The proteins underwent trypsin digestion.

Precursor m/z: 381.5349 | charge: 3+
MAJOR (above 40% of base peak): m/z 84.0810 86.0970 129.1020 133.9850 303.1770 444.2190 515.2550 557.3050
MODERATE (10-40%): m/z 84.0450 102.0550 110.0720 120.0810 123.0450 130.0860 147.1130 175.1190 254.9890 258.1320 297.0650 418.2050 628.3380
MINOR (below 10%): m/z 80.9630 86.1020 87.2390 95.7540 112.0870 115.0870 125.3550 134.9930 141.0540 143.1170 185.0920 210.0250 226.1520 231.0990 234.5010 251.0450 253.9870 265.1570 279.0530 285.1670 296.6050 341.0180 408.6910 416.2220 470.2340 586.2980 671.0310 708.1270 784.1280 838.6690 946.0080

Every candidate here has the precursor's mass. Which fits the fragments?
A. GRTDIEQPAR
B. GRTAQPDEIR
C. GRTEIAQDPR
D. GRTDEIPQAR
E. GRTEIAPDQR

Answer E: GRTEIAPDQR. Matching the b and y ions to the spectrum gives 1 for A, 1 for B, 7 for C, 1 for D and 9 for E.

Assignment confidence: confident, 99%
Assigned peaks: imm(L/I) = 86.0970; y(4) = 515.2550; y(2) = 303.1770; b(5) = 557.3050; b(4) = 444.2190; y(4)^2 = 258.1320; b(6) = 628.3380; imm(E-H2O) = 84.0450; y(1) = 175.1190; y(3) = 418.2050; imm(E) = 102.0550; imm(R-NH3) = 112.0870; internal-TE = 231.0990; y(2)-H2O = 285.1670; y(5) = 586.2980; a(4) = 416.2220